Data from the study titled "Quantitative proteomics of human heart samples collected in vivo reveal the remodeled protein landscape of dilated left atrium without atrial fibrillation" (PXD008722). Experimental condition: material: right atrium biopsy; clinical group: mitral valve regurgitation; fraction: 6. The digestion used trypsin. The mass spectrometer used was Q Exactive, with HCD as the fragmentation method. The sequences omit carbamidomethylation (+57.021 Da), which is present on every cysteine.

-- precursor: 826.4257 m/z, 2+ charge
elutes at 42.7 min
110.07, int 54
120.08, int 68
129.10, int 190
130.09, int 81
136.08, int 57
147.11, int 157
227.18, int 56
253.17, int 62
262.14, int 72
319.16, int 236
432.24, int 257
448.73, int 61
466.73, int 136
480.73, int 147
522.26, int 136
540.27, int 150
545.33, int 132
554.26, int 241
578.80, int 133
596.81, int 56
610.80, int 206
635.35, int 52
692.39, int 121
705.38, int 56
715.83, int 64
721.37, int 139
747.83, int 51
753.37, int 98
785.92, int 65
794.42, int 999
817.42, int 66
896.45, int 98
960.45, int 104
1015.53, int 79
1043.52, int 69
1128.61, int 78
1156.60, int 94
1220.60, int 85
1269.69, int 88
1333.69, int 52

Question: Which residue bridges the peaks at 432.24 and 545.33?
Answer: The separation is 113.09, consistent with leucine or isoleucine (L/I) at residue mass 113.08.

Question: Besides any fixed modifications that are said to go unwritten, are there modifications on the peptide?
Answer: Yes, the peptide has oxidation on M5.

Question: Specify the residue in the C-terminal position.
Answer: Lysine, i.e. K.

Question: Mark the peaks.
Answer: 110.07: imm(H), 120.08: imm(F), 129.10: y1-H2O, 130.09: y1-NH3, 136.08: imm(Y), 147.11: y1, 227.18: LL internal, 253.17: b2-NH3, 262.14: y2, 319.16: y3, 432.24: y4, 480.73: b7++, 545.33: y5, 554.26: b8++, 610.80: b9++, 692.39: y6, 753.37: b12++, 794.42: p-CH4SO++, 817.42: p-H2O++, 896.45: b7-CH4SO, 960.45: b7, 1015.53: y8, 1043.52: b8-CH4SO, 1156.60: b9-CH4SO, 1220.60: b9, 1269.69: b10-CH4SO, 1333.69: b10

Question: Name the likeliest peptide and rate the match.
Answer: LRYGM[Oxidation]WHFLLGDK, 99%